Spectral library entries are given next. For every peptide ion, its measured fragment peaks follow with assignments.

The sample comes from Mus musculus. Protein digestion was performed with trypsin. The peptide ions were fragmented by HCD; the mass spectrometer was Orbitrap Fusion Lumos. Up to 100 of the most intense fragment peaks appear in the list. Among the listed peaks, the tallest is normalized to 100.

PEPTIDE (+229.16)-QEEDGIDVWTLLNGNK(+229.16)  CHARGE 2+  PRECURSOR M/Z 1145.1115
120.081,15;136.076,10;138.055,6;167.081,4;169.097,6;178.200,100;
178.206,38;183.149,7;211.144,7;213.087,10;228.134,5 = internal LN;229.167,4;
230.170,100 = intact tag;240.098,6;268.129,5;271.109,4;314.206,4;330.234,11 = a1;
358.229,19 = b1;376.276,62 = y1;400.274,4;408.225,4;409.227,5;451.227,4;
459.277,6 = a2;473.329,34;475.345,6;487.272,18 = b2;490.319,7 = y2;505.278,6;
513.335,14;513.502,5;547.340,18 = y3;558.819,6;559.322,6;560.362,6;
580.311,4;584.372,11;588.319,5 = a3;605.293,13;616.315,10 = b3;632.355,11;
658.355,4;661.384,26 = y4;662.412,5;676.366,7;697.458,8;704.360,19;
715.416,4;715.462,4;725.393,6;728.349,5;731.341,53 = b4;757.547,5;
774.467,22 = y5;782.440,6;788.362,24 = b5;796.526,6;817.445,22;873.452,17 = a6;
887.551,12 = y6;888.519,9;901.445,12 = b6;916.514,11;975.449,6;987.474,5;
987.550,9;988.598,16 = y7;999.459,5;1016.474,90 = b7;1016.555,6;1075.671,5;
1078.555,4;1087.543,5 = a8;1095.473,4;1100.632,4;1115.542,33 = b8;1116.630,12;
1124.568,5;1136.101,7 = precursor-H2O++;1174.676,15 = y8;1175.065,5;1263.698,5;1273.621,8 = a9;
1273.748,12 = y9;1301.621,15 = b9;1358.642,7;1384.659,10 = b10-H2O;1388.783,6 = y10;1401.177,5;
1402.662,11 = b10;1476.842,5;1497.746,5 = b11-H2O;1515.748,9 = b11;1558.872,10 = y12;1628.838,6 = b12;
1719.203,5;1724.449,5;1834.991,5;1835.986,7
How sure: high

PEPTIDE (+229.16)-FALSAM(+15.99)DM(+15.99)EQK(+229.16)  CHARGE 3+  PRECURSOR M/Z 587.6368
120.081,3 = imm. F;171.076,3;175.119,4;178.198,5;178.205,14;181.061,3;
182.045,9;199.071,9;217.064,4;219.080,4 = internal AM(+15.99);230.170,44 = intact tag;242.113,3;
243.666,3;244.157,4 = y2-NH3++;245.059,3;246.043,3;263.070,19 = internal M(+15.99)D;270.108,4;
277.085,3 = internal M(+15.99)E;282.108,3;299.673,3;313.244,3;315.694,9;334.107,7 = internal AM(+15.99)D;
337.216,6;346.107,4;349.244,9 = a1;351.213,7;357.141,3;376.276,89 = y1;
377.239,22 = b1;386.260,4;398.706,4;407.220,4;410.106,3 = internal M(+15.99)DM(+15.99);410.250,5;
416.224,4;420.281,6 = a2;421.139,4 = internal SAM(+15.99)D;423.258,8;433.297,3;433.736,3;
436.248,4;445.253,4;448.276,59 = b2;448.737,3;459.250,10;464.280,4;
486.324,6 = y2-H2O;486.771,3;487.308,29 = y2-NH3;500.277,4;500.769,4;504.334,69 = y2;
509.282,3;514.318,3;532.274,3;533.293,3;533.365,11 = a3;538.968,5;
542.286,3;544.972,6;551.294,3;561.360,71 = b3;573.804,3;578.388,3;
598.340,8;604.403,4;615.366,33 = y3-H2O;616.351,5 = y3-NH3;618.381,3;619.304,6;
620.397,12 = a4;630.381,48 = b4-H2O;633.377,54 = y3;643.361,7;647.391,3;648.392,100 = b4;
665.418,4;673.425,4;691.434,14 = a5;699.389,3;701.418,27 = b5-H2O;716.414,16 = y4-CH4SO;
719.429,88 = b5;736.455,4;780.413,4 = y4;802.466,8 = b6-CH4SO;813.428,4;814.414,3;
819.492,5;831.441,24 = y5-CH4SO;841.425,3;866.464,9 = b6;895.437,5 = y5;903.452,5;
914.479,4;917.492,31 = b7-CH4SO;934.517,3;981.490,14 = b7
How sure: high

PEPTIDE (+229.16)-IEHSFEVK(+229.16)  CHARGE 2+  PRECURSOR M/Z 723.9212
158.092,4;167.081,3;173.150,6;175.119,20;176.159,5;178.198,5;
178.204,15;185.092,13;186.153,4;188.160,5;195.076,4;213.087,6;
221.103,3;225.098,3 = internal HS;230.161,3;230.170,100 = intact tag;240.098,4;249.098,4 = internal EH-H2O;
267.109,9 = internal EH;274.187,12;282.108,6;315.260,33 = a1;331.218,4;343.254,30 = b1;
354.141,3 = internal EHS;359.213,11;364.150,3 = internal SFE;376.276,48 = y1;389.252,3;444.302,16 = a2;
472.297,58 = b2;475.344,31 = y2;488.278,3 = y6++;501.209,4 = internal EHSF;531.289,4;581.361,17 = a3;
586.378,3 = y3-H2O;595.293,5;600.279,3;600.356,7;604.387,17 = y3;609.356,29 = b3;
612.242,4;619.341,4;630.251,7;644.862,3;668.392,8 = a4;669.379,3;
678.376,6 = b4-H2O;687.387,6;688.391,8;696.340,6;696.388,24 = b4;714.916,9 = precursor-H2O++;
729.323,3;751.455,33 = y4;786.456,6;787.459,7;797.450,3;815.460,6 = a5;
820.477,3 = y5-H2O;825.447,6 = b5-H2O;829.478,18;830.481,42;831.483,44;838.487,57 = y5;
843.456,11 = b5;847.434,5;876.381,5;914.436,3;915.500,6;916.502,7;
917.447,3;944.503,15 = a6;954.486,4 = b6-H2O;957.534,5 = y6-H2O;972.498,45 = b6;975.546,38 = y6;
988.525,8;1043.570,9 = a7;1059.552,4;1060.550,6;1071.567,22 = b7;1086.580,9 = y7-H2O;
1088.579,17;1104.588,33 = y7;1146.580,3;1147.583,8;1173.602,8;1217.670,13;
1233.615,3;1234.616,9;1270.699,4;1271.688,9;1273.707,5;1274.699,13;
1288.705,32;1289.703,39;1291.716,26;1292.710,36
How sure: high

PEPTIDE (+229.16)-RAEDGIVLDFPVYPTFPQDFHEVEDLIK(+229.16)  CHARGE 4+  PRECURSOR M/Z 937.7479
120.081,20 = imm. F;136.076,7 = imm. Y;169.133,14 = internal PV-CO;171.113,3 = internal GI;178.198,6;178.205,17;
181.097,8 = internal PT-H2O;197.128,16 = internal PV;199.108,4 = internal PT;226.118,5 = internal PQ;229.118,3 = internal LD;230.170,9 = intact tag;
267.109,3 = internal HE;285.135,3 = internal FH;315.200,3;328.165,5 = internal PTF-H2O;341.146,13 = internal PQD;344.161,4;
346.176,4 = internal PTF;351.193,17 = b4++;360.192,7 = internal PVY;376.276,29 = y1;379.703,8 = b5++;422.248,14;
436.246,11 = b6++;460.219,4;471.782,6;481.245,4;485.780,23 = b7++;488.214,7 = internal FPQD;
489.360,15 = y2;542.322,11 = b8++;586.350,3 = b3;590.830,3 = b9-H2O++;591.332,4 = b9-H2O++ iso1;597.278,3;
599.335,5;599.835,100 = b9++;602.444,23 = y3;606.345,3 = y8++;625.272,4 = internal PQDFH;659.371,5;
673.369,18 = b10++;673.870,19 = b10++ iso1;684.352,4 = b4-NH3;686.314,4 = internal PTFPQD;701.378,27 = b4;717.471,14 = y4;
721.896,15 = b11++;726.319,3;741.375,4 = b5-NH3;754.315,10 = internal PQDFHE;758.399,6 = b5;771.429,7 = b12++;
771.931,10 = b12++ iso1;832.930,3;841.443,4;843.488,9 = a6;846.513,23 = y5;849.948,23 = y12++;
850.449,40 = y12++ iso1;853.382,6;854.457,6 = b6-NH3;871.483,17 = b6;923.483,6 = y13++;923.983,9 = y13++ iso1;
942.555,7 = a7;945.581,24 = y6;953.523,3 = b7-NH3;970.551,13 = b7;974.008,3 = y14++;1014.027,4 = y15-NH3++;
1022.533,10 = y15++;1023.034,23 = y15++ iso1;1056.621,5 = y7-H2O;1074.623,23 = y7;1083.634,6 = b8;1097.453,7;
1099.481,5;1104.565,9;1126.676,4;1181.636,5 = b9-NH3;1198.661,68 = b9;1210.533,3;
1211.541,3;1211.681,18 = y8;1317.732,3 = a10;1318.736,3 = a10 iso1;1323.619,4;1345.729,21 = b10;
1358.749,9 = y9;1359.753,10 = y9 iso1;1473.777,6 = y10;1513.856,4 = a12;1514.859,6 = a12 iso1;1541.851,4 = b12;
1677.921,4;1698.888,10 = y12;1699.891,17 = y12 iso1;1704.911,3 = b13
How sure: high